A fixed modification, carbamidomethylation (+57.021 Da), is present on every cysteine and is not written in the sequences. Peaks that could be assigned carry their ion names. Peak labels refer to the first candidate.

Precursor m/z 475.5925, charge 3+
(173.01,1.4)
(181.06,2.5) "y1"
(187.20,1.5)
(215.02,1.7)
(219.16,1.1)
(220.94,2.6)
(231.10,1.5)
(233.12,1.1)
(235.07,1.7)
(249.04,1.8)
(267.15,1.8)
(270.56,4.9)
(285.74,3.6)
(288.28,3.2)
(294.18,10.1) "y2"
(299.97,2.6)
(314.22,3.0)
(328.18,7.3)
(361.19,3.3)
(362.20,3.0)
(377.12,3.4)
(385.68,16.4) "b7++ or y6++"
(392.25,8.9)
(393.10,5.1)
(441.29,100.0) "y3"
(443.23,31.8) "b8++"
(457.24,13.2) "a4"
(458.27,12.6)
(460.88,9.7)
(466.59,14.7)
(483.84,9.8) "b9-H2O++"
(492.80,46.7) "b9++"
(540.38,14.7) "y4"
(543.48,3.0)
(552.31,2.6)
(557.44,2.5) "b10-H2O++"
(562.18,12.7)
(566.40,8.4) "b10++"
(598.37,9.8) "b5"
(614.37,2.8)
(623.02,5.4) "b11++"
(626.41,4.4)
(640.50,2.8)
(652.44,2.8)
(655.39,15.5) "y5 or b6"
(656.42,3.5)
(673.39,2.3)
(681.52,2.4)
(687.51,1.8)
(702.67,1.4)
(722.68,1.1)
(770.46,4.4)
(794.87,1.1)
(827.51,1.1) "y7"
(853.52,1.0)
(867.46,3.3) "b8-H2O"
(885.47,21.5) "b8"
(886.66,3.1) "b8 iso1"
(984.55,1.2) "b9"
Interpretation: LHSFLGDDVFLR[Label:13C(6)] (0.99)
Modifications: a heavy SILAC label on R12; Calculated mass: 1423.7555 Da; Precursor mass error: +0.1 ppm; Share of listed intensity explained: 68%; Protein match: Glycogen phosphorylase, liver form (PYGL, P06737); Protein positions: 522-533; Neutral mass: 1423.756 Da; Residues whose order the peaks leave open: L1-L5, G6-D8

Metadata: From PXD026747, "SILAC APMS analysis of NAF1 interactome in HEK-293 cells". The sample is from Homo sapiens. Proteolysis was carried out with trypsin. Measured on LTQ Orbitrap Elite. MS2 resolution: low (0.5 m/z tolerance).